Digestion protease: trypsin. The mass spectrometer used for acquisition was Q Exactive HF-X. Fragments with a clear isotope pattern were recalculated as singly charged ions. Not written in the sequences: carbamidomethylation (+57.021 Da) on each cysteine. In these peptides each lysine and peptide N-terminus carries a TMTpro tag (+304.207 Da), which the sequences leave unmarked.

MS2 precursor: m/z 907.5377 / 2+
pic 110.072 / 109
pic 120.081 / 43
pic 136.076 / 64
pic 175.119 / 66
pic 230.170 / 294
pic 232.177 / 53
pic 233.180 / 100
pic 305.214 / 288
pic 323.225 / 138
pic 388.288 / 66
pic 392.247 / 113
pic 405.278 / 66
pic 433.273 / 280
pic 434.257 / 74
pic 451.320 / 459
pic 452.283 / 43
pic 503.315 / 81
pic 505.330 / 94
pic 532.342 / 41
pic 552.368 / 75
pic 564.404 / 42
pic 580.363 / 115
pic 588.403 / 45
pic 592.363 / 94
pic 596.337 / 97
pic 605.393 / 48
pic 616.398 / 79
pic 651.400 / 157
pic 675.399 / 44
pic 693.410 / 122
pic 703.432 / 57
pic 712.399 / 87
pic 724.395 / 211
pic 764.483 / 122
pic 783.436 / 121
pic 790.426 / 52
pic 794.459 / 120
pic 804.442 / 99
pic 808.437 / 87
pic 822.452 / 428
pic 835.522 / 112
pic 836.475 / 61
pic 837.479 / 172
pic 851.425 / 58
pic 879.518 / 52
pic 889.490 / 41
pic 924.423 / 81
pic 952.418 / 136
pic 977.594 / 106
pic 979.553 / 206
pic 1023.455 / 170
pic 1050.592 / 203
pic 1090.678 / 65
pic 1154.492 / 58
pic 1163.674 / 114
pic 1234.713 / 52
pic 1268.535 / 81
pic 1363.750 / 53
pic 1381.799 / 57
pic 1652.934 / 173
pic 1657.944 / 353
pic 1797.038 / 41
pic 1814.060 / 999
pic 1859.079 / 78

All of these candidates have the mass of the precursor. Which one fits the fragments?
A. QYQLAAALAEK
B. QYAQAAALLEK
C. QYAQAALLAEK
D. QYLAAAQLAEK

Option A, QYQLAAALAEK.

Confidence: firm
Annotated peaks:
136.076  Y immonium
305.214  tag ion
405.278  a1
433.273  b1
451.320  y1
580.363  y2
596.337  b2
651.400  y3
724.395  b3
764.483  y4
835.522  y5
837.479  b4
977.594  y7
979.553  b6
1050.592  b7
1090.678  y8
1163.674  b8
1234.713  b9
1363.750  b10
1381.799  y10
1814.060  prec